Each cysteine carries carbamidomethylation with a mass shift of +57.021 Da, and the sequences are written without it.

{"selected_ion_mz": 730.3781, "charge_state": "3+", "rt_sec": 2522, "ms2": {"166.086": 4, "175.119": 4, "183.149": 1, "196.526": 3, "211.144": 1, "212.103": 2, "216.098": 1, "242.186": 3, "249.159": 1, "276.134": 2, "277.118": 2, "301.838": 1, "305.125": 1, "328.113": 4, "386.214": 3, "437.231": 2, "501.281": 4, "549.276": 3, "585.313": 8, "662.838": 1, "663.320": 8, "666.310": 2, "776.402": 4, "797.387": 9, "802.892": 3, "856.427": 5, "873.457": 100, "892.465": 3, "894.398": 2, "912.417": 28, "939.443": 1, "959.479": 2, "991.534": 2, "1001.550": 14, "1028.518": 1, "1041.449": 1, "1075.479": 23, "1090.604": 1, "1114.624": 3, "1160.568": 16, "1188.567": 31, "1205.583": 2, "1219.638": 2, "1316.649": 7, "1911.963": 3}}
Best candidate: NRVTNPDDYLKPLNYPNR, 0.99
Calculated monoisotopic mass: 2188.1025 Da
Share of listed intensity explained: 88%
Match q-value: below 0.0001
Protein: Amidase domain-containing protein (SMACR_00188, A0A8S9A6J7)
Organism: Sordaria macrospora
Annotated peaks: 175.12 is y1+, 386.21 is y3+, 549.28 is y4+, 663.32 is y5+, 776.40 is y6+, 873.46 is y7+, 437.23 is y7++, 1001.55 is y8+, 501.28 is y8++, 1114.62 is y9+, 585.31 is b5+, 797.39 is b7+, 912.42 is b8+, 1075.48 is b9+, 1188.57 is b10+, 1316.65 is b11+, 856.43 is y7-NH3+, 894.40 is b8-H2O+, 1160.57 is a10+, 183.15 is internal PL-CO, 211.14 is internal PL, 212.10 is internal NP, 216.10 is internal TN, 242.19 is internal LK, 328.11 is internal PDD

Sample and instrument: The sample originates from Sordaria macrospora. Sample details: strain: R19027 (wild type); genotype: wild type; genome: PRJNA391581; material: mycelium; time: 7 days; medium: BMM liquid medium; method: trypsin digestion, pH 8. Proteins were subjected to digestion with trypsin.